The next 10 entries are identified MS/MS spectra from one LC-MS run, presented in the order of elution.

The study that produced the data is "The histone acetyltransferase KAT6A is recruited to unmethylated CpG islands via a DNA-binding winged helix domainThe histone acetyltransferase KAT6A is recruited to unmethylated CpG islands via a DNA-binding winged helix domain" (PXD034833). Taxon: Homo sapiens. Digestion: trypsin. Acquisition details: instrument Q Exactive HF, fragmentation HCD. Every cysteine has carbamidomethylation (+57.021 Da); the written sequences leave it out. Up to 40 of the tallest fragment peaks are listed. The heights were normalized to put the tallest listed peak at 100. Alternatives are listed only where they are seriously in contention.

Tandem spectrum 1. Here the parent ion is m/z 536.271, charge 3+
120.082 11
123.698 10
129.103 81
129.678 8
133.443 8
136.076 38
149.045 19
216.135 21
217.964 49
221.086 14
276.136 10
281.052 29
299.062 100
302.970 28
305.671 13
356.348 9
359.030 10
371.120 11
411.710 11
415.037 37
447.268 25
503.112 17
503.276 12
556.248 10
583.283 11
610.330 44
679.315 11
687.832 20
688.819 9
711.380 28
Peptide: SKQFYNQTYGSRK
Conf.: 0.90
Close rivals: none in contention
Explained intensity: 42%
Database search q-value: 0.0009
Measured neutral mass: 1605.791 Da
Ions assigned:
| m/z | ion |
|---|---|
| 447.268 | y4 |
| 610.330 | y5 |
| 305.671 | y5^2 |
| 711.380 | y6 |
| 216.135 | b2 |
| 129.103 | y1-H2O |
| 411.710 | y7-NH3^2 |
| 687.832 | y11-NH3^2 |
| 120.082 | imm F |
| 136.076 | imm Y |

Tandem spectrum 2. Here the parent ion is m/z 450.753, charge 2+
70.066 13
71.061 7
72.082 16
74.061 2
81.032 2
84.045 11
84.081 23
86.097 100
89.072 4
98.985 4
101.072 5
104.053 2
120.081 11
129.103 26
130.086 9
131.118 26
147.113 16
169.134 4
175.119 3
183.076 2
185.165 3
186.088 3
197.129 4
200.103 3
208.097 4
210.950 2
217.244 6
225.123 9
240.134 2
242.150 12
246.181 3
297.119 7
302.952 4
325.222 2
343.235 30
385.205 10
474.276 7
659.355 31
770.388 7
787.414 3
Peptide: LQGQMPVK
Conf.: 0.99
Close rivals: none in contention
Explained intensity: 77%
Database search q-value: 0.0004
Measured neutral mass: 899.491 Da
Ions assigned:
| m/z | ion |
|---|---|
| 147.113 | y1 |
| 246.181 | y2 |
| 343.235 | y3 |
| 474.276 | y4 |
| 659.355 | y6 |
| 787.414 | y7 |
| 242.150 | b2 |
| 129.103 | y1-H2O |
| 130.086 | y1-NH3 |
| 325.222 | y3-H2O |
| 770.388 | y7-NH3 |
| 225.123 | b2-NH3 |
| 169.134 | PV-CO internal |
| 186.088 | QG internal |
| 197.129 | PV internal |
| 70.066 | imm P |
| 72.082 | imm V |
| 84.045 | imm Q-NH3 |
| 84.081 | imm K-NH3 |
| 86.097 | imm L/I |
| 101.072 | imm Q |
| 104.053 | imm M |

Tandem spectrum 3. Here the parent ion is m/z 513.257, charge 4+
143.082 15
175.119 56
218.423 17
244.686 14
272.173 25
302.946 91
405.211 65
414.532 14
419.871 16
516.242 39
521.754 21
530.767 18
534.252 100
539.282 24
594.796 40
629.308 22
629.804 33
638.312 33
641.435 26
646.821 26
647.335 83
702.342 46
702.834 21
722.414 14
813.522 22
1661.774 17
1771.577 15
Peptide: KLEDSTRETQSQLETER
Conf.: 0.90
Close rivals: none in contention
Explained intensity: 61%
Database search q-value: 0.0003
Measured neutral mass: 2048.999 Da
Ions assigned:
| m/z | ion |
|---|---|
| 175.119 | y1 |
| 405.211 | y3 |
| 534.252 | y4 |
| 647.335 | y5 |
| 530.767 | b9^2 |
| 594.796 | b10^2 |
| 638.312 | b11^2 |
| 702.342 | b12^2 |
| 516.242 | y4-H2O |
| 1661.774 | y14-H2O |
| 629.308 | b11-H2O^2 |
| 629.804 | b11-NH3^2 |

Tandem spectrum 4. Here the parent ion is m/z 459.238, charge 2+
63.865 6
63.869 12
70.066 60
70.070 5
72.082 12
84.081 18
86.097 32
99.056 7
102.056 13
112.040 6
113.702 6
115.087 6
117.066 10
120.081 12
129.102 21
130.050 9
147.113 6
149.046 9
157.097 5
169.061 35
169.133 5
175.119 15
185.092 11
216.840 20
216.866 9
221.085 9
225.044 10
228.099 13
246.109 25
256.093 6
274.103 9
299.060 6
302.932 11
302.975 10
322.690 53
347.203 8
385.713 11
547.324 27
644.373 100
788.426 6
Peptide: (ac)-SGSPSLTAR
Conf.: 0.99
Close rivals: none in contention
Explained intensity: 65%
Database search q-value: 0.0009
Measured neutral mass: 916.461 Da
Ions assigned:
| m/z | ion |
|---|---|
| 175.119 | y1 |
| 347.203 | y3 |
| 547.324 | y5 |
| 644.373 | y6 |
| 322.690 | y6^2 |
| 788.426 | y8 |
| 130.050 | b1 |
| 274.103 | b3 |
| 385.713 | y8-H2O^2 |
| 169.061 | b2-H2O |
| 256.093 | b3-H2O |
| 102.056 | a1 |
| 246.109 | a3 |
| 157.097 | SP-CO internal |
| 185.092 | SP internal |
| 70.066 | imm P |
| 86.097 | imm L/I |

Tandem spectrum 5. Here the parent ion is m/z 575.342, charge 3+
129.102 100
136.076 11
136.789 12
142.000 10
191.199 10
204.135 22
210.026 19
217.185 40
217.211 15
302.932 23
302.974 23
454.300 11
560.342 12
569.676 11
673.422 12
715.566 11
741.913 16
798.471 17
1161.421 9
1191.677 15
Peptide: KIYKIGQGYLIKDGK
Conf.: 0.90
Close rivals: none in contention
Explained intensity: 54%
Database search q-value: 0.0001
Measured neutral mass: 1723.004 Da
Ions assigned:
| m/z | ion |
|---|---|
| 204.135 | y2 |
| 560.342 | y5 |
| 673.422 | y6 |
| 1191.677 | y11 |
| 741.913 | y13^2 |
| 798.471 | y14^2 |
| 129.102 | y1-H2O |
| 569.676 | prec-NH3^3 |
| 136.076 | imm Y |

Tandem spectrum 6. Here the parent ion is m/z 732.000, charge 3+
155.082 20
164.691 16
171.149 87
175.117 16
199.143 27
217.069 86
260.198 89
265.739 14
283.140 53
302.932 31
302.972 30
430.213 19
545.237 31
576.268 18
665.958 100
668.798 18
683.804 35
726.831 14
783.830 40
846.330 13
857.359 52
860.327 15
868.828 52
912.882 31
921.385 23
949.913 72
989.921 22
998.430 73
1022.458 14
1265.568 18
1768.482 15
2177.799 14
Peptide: VVPGQFDDADSSDSENRDLK
Conf.: 0.90
Close rivals: none in contention
Explained intensity: 65%
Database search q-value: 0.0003
Measured neutral mass: 2192.978 Da
Ions assigned:
| m/z | ion |
|---|---|
| 260.198 | y2 |
| 1265.568 | y11 |
| 668.798 | y12^2 |
| 783.830 | y14^2 |
| 857.359 | y15^2 |
| 921.385 | y16^2 |
| 949.913 | y17^2 |
| 998.430 | y18^2 |
| 665.958 | y18^3 |
| 199.143 | b2 |
| 912.882 | y16-NH3^2 |
| 989.921 | y18-NH3^2 |
| 171.149 | a2 |
| 155.082 | PG internal |
| 283.140 | PGQ internal |
| 545.237 | PGQFD internal |

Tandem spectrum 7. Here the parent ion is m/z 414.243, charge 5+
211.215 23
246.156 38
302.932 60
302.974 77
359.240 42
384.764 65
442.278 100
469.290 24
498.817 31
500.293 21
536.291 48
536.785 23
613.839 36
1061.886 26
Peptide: RAQLKLMDDLDKVLRPR
Conf.: 0.90
Close rivals: none in contention
Explained intensity: 49%
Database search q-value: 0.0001
Measured neutral mass: 2066.179 Da
Ions assigned:
| m/z | ion |
|---|---|
| 384.764 | y6^2 |
| 442.278 | y7^2 |
| 498.817 | y8^2 |
| 613.839 | y10^2 |
| 469.290 | b4 |
| 536.291 | b9^2 |

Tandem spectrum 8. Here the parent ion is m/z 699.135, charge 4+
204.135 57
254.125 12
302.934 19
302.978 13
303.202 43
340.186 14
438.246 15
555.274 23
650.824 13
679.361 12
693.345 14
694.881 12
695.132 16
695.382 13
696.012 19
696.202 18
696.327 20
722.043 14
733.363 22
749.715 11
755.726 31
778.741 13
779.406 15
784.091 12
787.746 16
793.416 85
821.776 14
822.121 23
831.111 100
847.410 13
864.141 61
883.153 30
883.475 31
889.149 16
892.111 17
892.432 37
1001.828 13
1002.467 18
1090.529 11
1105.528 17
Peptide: NRPGPQTRSDLLLSGRDWNTLIVGK
Conf.: 0.90
Close rivals: none in contention
Explained intensity: 54%
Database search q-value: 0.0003
Measured neutral mass: 2792.511 Da
Ions assigned:
| m/z | ion |
|---|---|
| 204.135 | y2 |
| 303.202 | y3 |
| 555.274 | b10^2 |
| 722.043 | b19^3 |
| 755.726 | b20^3 |
| 793.416 | b21^3 |
| 831.111 | b22^3 |
| 864.141 | b23^3 |
| 883.153 | b24^3 |
| 254.125 | b2-NH3 |
| 733.363 | b7-H2O |
| 694.881 | prec-NH3^4 |
| 695.132 | prec-NH3^4 isotope |
| 695.382 | prec-NH3^4 2nd isotope |

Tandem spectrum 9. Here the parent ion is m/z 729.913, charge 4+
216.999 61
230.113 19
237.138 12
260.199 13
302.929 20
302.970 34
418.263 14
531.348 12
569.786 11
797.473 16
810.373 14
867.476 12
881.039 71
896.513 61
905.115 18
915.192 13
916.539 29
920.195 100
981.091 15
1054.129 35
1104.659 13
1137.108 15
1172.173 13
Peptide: SAASEQHVFKAPAPRPSLLGLDLLASLK
Conf.: 0.90
Close rivals: none in contention
Explained intensity: 63%
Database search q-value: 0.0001
Measured neutral mass: 2915.623 Da
Ions assigned:
| m/z | ion |
|---|---|
| 260.199 | y2 |
| 418.263 | y4 |
| 531.348 | y5 |
| 881.039 | y17^2 |
| 916.539 | y18^2 |
| 1054.129 | y20^2 |
| 896.513 | y25^3 |
| 920.195 | y26^3 |
| 230.113 | b3 |
| 810.373 | b8 |
| 1137.108 | b22^2 |
| 569.786 | b11-H2O^2 |

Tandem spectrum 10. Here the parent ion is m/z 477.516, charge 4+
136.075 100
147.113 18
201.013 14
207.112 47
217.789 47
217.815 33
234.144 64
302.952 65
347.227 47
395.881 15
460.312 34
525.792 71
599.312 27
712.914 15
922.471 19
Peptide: KGYGRFLIDFSYLLSK
Conf.: 0.90
Close rivals: none in contention
Explained intensity: 59%
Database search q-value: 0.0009
Measured neutral mass: 1906.035 Da
Ions assigned:
| m/z | ion |
|---|---|
| 147.113 | y1 |
| 234.144 | y2 |
| 347.227 | y3 |
| 460.312 | y4 |
| 525.792 | b9^2 |
| 599.312 | b10^2 |
| 136.075 | imm Y |